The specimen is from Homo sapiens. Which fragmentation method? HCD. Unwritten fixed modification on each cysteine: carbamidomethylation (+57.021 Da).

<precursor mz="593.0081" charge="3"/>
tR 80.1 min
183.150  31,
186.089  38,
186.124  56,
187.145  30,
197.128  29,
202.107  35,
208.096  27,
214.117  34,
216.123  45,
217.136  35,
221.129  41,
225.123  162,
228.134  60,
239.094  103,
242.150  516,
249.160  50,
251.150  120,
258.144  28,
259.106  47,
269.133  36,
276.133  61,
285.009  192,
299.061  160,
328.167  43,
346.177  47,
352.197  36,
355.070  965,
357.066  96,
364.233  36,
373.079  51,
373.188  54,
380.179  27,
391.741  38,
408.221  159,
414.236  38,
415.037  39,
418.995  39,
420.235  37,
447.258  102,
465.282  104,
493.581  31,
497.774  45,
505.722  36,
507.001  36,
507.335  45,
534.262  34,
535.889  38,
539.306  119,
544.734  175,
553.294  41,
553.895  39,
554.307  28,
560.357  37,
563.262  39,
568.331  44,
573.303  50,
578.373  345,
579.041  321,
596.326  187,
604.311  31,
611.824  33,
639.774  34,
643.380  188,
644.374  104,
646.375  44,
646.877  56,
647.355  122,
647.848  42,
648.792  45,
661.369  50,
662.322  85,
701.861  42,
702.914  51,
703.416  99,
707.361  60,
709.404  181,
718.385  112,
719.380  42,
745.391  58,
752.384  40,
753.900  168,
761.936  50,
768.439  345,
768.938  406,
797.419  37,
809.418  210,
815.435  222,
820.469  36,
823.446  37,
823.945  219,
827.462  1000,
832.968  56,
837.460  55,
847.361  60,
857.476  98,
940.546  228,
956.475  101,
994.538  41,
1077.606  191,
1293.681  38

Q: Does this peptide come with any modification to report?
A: No modifications to list.

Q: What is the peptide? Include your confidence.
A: LQMITIHLPSPVTAQK
ID confidence: 99%
Alternative assignments: none close

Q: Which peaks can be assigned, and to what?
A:
225.123 → b2-NH3
242.150 → b2
258.144 → y2-NH3
328.167 → int(MIT-H2O)
346.177 → int(MIT)
352.197 → int(TIH)
364.233 → int(IHL)
373.188 → b3
414.236 → y8++
447.258 → y4
465.282 → int(ITIH)
539.306 → y10++
553.294 → int(PSPVTA)
643.380 → y6
646.375 → y12++
646.877 → y12++ iso1
702.914 → y13++
768.439 → y14++
768.938 → y14++ iso1
823.446 → y15-H2O++
823.945 → y15-NH3++
827.462 → y8
837.460 → b7
940.546 → y9
1077.606 → y10

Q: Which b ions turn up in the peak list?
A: b2, b3 and b7.

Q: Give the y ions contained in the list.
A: y4, y6, y8, y9, y10, y12, y13 and y14.

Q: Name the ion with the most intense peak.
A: The ion at m/z 827.462 is y8, corresponding to the last 8 residues (PSPVTAQK), charge 1+.